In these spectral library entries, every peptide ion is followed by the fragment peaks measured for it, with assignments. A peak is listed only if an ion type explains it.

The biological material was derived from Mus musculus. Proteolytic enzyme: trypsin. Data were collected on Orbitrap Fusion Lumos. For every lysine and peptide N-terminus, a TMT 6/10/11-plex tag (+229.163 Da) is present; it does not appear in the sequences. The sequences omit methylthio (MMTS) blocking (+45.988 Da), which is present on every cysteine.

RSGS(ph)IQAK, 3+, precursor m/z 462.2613
(101.071 : 19) [immonium Q];
(230.170 : 56) [tag ion];
(265.666 : 40) [b3²⁺];
(300.177 : 241) [b4-H3PO4²⁺];
(356.719 : 40) [b5-H3PO4²⁺];
(376.275 : 107) [y1];
(420.748 : 65) [b6-H3PO4²⁺];
(429.602 : 999) [precursor-H3PO4³⁺];
(447.312 : 200) [y2];
(469.736 : 14) [b6²⁺];
(513.297 : 31) [b3-NH3];
(530.324 : 26) [b3];
(557.361 : 12) [y3-H2O];
(558.344 : 86) [y3-NH3];
(575.371 : 90) [y3];
(599.345 : 21) [b4-H3PO4];
(688.455 : 43) [y4];
(712.430 : 20) [b5-H3PO4];
(840.488 : 13) [b6-H3PO4]
Match probability: 0.99

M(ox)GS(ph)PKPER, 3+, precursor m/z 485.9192
(112.087 : 34) [immonium R-NH3];
(175.119 : 254) [y1];
(230.170 : 119) [tag ion];
(370.229 : 29) [b2-CH4SO];
(384.188 : 111) [y3-NH3];
(401.214 : 195) [y3];
(428.266 : 999) [y5²⁺];
(453.260 : 474) [precursor-H3PO4³⁺];
(464.586 : 569) [precursor-CH4SO³⁺];
(479.283 : 71) [b5-H3PO4²⁺];
(479.916 : 32) [precursor-H2O³⁺];
(491.287 : 192) [y7-H3PO4²⁺];
(503.248 : 200) [b3-H3PO4];
(528.271 : 51) [b5²⁺];
(681.414 : 43) [int. PKPE]
Match probability: 0.98

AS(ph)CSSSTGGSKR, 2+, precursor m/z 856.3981
(175.119 : 20) [y1];
(230.170 : 52) [tag ion];
(273.212 : 20) [a1];
(301.207 : 23) [b1];
(370.228 : 26) [b2-H3PO4];
(733.452 : 10) [y5];
(807.410 : 999) [precursor-H3PO4²⁺];
(847.394 : 15) [precursor-H2O²⁺];
(921.531 : 10) [y7];
(1008.562 : 11) [y8];
(1244.591 : 22) [y10];
(1313.612 : 32) [y11-H3PO4]
Match probability: 0.98

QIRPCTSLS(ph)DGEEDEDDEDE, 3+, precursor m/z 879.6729
(102.055 : 197) [immonium E];
(148.060 : 236) [y1];
(203.066 : 105) [int. DD-CO];
(230.170 : 436) [tag ion];
(231.061 : 112) [int. DD];
(241.081 : 80) [int. EE-H2O];
(245.076 : 421) [y2-H2O];
(259.092 : 56) [int. EE];
(263.087 : 348) [y2];
(342.093 : 145) [int. DED-H2O];
(358.229 : 106) [b1];
(360.103 : 159) [int. DED];
(471.312 : 86) [b2];
(475.130 : 92) [int. DEDD];
(531.274 : 125) [b7²⁺];
(587.817 : 113) [b8²⁺];
(610.387 : 87) [b3-NH3];
(622.327 : 110) [b9-H3PO4²⁺];
(627.413 : 91) [b3];
(679.841 : 999) [b10-H3PO4²⁺];
(708.351 : 351) [b11-H3PO4²⁺];
(772.873 : 649) [b12-H3PO4²⁺];
(821.860 : 57) [b12²⁺];
(837.393 : 421) [b13-H3PO4²⁺];
(894.906 : 814) [b14-H3PO4²⁺];
(959.428 : 198) [b15-H3PO4²⁺];
(1016.941 : 286) [b16-H3PO4²⁺];
(1074.454 : 400) [b17-H3PO4²⁺];
(1138.975 : 70) [b18-H3PO4²⁺];
(1196.489 : 62) [b19-H3PO4²⁺]
Match probability: 0.98